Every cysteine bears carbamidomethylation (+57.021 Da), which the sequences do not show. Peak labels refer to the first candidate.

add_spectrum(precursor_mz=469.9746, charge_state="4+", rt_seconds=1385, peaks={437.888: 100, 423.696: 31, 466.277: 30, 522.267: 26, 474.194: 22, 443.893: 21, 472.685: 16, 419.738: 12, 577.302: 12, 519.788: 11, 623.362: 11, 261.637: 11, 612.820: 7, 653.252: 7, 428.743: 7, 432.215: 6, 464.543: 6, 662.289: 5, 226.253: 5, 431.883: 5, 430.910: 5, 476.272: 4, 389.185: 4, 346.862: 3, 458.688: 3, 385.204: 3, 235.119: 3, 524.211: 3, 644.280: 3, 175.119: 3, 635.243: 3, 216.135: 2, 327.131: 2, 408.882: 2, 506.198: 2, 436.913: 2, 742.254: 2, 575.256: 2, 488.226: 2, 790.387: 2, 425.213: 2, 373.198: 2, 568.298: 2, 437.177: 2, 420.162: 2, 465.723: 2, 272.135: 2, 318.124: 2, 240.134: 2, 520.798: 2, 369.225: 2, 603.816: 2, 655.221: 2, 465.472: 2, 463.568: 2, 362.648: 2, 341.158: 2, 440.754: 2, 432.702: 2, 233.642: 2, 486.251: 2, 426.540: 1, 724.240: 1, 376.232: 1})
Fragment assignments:
y1 175.119
b2 235.119
b6-18^2 318.124
b6^2 327.131
y9^3 346.862
b7^2 362.648
y6^2 376.232
y10^3 385.204
y11^3 408.882
b8^2 420.162
b4 437.177
y7^2 440.754
parent-18^4 465.472
parent-17^4 465.723
y8^2 476.272
b5-18 506.198
y9^2 519.788
b5 524.211
y10-18^2 568.298
y10^2 577.302
y11-18^2 603.816
y11^2 612.820
y5 623.362
b6-18 635.243
b6 653.252
Candidates, best first: {"PHDSSEADSAEKPTHIR": "confident"}
Elemental formula: C77H121N25O30
Share of listed intensity explained: 21%
Bond coverage: 11 of 16
Measured neutral mass: 1875.869 Da
Order taken from the database: P1-H2, D3-S4, P13-I16

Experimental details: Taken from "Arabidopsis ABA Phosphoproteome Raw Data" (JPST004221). The sample derives from Arabidopsis thaliana. The sample: strain: Col-0; genotype: wild type; material: shoot; treatment: abscisic acid (ABA); dose: 50 µM; time: 90 min; extract: phosphopeptide enrichment (HAMMOC). Protease: trypsin. How were the spectra acquired? On Q Exactive, using HCD.